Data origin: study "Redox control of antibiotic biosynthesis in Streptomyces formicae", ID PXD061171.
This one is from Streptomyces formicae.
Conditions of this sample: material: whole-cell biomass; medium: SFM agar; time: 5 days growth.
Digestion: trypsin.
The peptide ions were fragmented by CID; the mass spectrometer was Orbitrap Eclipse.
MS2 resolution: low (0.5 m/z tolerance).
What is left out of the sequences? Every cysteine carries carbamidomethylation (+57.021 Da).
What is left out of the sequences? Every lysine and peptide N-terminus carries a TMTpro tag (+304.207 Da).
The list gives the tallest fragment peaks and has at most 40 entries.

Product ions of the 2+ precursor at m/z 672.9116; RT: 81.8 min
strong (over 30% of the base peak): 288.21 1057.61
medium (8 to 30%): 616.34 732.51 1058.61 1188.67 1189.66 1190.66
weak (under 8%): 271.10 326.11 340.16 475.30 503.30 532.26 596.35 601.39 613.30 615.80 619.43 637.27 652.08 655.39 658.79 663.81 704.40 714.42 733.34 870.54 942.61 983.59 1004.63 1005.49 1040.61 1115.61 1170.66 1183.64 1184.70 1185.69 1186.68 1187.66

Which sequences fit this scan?
- GLGSIPLDLR | firm

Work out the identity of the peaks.
y2-NH3	271.10
y2	288.21
b2	475.30
b3	532.26
y5-NH3	596.35
b4-H2O	601.39
y5	613.30
b4	619.43
b5-H2O	714.42
b5	732.51
b5 13C	733.34
y8	870.54
b7	942.61
y9	983.59
b8-NH3	1040.61
b8	1057.61
b8 13C	1058.61
b9	1170.66

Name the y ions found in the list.
y2, y5, y8 and y9.

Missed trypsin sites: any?
No.

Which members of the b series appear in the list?
b2, b3, b4, b5, b7, b8 and b9.

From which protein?
Putative secreted protein (KY5_7005c, A0A291QKN4), residues 66 to 75.